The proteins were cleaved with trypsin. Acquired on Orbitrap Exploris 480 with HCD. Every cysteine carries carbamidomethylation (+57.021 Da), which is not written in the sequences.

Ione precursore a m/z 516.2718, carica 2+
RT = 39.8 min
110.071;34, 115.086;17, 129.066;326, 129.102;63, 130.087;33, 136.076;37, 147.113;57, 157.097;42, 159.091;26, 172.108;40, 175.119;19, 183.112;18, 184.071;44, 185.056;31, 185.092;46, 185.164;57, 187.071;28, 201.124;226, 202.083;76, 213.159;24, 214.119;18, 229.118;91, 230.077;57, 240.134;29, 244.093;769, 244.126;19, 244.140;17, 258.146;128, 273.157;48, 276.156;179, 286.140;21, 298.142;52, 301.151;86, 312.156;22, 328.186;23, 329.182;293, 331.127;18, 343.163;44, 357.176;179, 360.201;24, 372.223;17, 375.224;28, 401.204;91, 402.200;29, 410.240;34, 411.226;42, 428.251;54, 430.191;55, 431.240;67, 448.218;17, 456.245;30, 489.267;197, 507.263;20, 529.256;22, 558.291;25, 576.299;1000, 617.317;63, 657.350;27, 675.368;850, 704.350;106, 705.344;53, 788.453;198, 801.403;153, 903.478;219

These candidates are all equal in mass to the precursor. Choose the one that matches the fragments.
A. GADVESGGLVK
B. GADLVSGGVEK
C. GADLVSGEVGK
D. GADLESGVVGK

Candidate B.

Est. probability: 99%
Fragment matches: 129.066 = b2+, 129.102 = y1-H2O+, 130.087 = y1-NH3+, 147.113 = y1+, 157.097 = internal GV, 184.071 = internal SGG-H2O, 185.164 = internal LV-CO, 187.071 = internal AD, 201.124 = internal DL-CO, 202.083 = internal SGG, 213.159 = internal LV, 214.119 = internal GGV, 229.118 = internal DL, 244.093 = b3+, 258.146 = y2-H2O+, 276.156 = y2+, 286.140 = internal GVE, 301.151 = internal VSGG, 328.186 = internal DLV, 329.182 = y7-H2O++, 343.163 = internal GGVE, 357.176 = b4+, 375.224 = y3+, 428.251 = a5+, 456.245 = b5+, 489.267 = y5+, 507.263 = precursor-H2O++, 558.291 = y6-H2O+, 576.299 = y6+, 675.368 = y7+, 788.453 = y8+, 903.478 = y9+
Likely interfering peptide: NDPSWAQGR, 2+, precursor 515.74. Ions: 175.119 = y1+, 230.077 = b2+, 360.201 = y3+, 431.240 = y4+, 617.317 = y5+, 704.350 = y6+, 801.403 = y7+